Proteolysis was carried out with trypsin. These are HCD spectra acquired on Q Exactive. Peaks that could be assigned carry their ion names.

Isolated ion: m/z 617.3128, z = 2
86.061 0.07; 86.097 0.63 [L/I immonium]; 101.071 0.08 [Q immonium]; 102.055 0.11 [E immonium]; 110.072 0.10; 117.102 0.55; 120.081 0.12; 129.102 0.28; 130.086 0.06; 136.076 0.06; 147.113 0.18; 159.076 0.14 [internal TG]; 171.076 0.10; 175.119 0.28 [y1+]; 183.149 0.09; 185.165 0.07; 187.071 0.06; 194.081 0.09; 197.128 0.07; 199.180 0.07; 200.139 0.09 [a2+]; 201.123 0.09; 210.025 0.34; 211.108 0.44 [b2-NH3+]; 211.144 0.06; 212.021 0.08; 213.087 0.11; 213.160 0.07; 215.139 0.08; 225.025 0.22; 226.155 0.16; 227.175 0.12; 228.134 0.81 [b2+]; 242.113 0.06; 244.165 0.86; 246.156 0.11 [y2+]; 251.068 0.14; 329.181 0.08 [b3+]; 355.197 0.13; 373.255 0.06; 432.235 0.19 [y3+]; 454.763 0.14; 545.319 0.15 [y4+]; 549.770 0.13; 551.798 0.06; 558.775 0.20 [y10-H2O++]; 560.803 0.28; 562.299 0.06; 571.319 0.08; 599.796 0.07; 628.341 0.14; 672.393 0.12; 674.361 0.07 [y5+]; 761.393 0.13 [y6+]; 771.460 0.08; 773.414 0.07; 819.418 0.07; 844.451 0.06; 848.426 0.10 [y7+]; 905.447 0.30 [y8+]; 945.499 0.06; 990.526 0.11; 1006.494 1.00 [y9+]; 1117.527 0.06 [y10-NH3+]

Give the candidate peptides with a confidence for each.
  VQTGSSEIWAR, probability 0.99

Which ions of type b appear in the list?
b2 and b3.

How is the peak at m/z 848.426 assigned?
m/z 848.426 is identified as y7+, representing the last 7 residues (SSEIWAR), charge 1+.

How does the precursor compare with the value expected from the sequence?
Referenced to the computed m/z of 617.3148, the error is -3.2 ppm.